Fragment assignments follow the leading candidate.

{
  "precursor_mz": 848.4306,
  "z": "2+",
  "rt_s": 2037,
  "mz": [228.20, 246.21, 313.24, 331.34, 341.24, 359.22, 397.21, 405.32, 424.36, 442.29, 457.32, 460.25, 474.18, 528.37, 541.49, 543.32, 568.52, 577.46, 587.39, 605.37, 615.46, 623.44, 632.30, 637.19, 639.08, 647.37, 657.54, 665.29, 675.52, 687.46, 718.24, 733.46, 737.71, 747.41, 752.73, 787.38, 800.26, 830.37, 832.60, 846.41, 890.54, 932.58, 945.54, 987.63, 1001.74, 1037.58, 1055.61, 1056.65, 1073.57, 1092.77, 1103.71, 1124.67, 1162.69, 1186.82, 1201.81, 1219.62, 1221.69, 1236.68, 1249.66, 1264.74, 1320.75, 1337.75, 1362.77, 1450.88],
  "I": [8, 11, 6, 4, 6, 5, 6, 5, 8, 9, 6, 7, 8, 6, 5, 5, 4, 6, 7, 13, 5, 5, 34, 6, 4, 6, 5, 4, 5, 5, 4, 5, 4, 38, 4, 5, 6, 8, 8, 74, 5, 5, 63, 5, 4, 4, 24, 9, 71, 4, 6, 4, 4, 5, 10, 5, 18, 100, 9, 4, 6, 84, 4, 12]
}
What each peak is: y3 405.32; y5 632.30; y6 747.41; y7 846.41; y8 945.54; y9 1073.57; y10 1236.68; y11 1337.75; y12 1450.88; b3 246.21; b4 359.22; b5 460.25; b6 623.44; y9-H2O 1055.61; y10-NH3 1219.62; y11-NH3 1320.75; b3-H2O 228.20; b4-H2O 341.24; b5-H2O 442.29; b6-H2O 605.37; b7-H2O 733.46; b8-H2O 832.60; b9-NH3 932.58; a4 331.34; y9-H2O 13C 1056.65
Putative peptide: SGTLTYQVVDNLTER (firm)
PTMs: none
Chemical formula: C72H118N20O27
Theoretical neutral mass: 1694.8475 Da
Matched intensity: 73%
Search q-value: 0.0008
Precursor neutral mass: 1694.847 Da
Order taken from the database: S1-T3, N11-L12, T13-R15

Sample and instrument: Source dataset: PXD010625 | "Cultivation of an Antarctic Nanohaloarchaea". Sample conditions: run type: fraction series; organism: Candidatus Nanohaloarchaeum antarcticus with Halorubrum lacusprofundi (enrichment co-culture); material: cells (whole cell protein extract); extract: SDS-PAGE gel slice, in-gel trypsin digest; fraction: gel slice 175-315 kDa. Peptides were generated by digestion with trypsin. Note that the instrument was Orbitrap Fusion Lumos. Expect fragment mass errors of up to 0.5 m/z.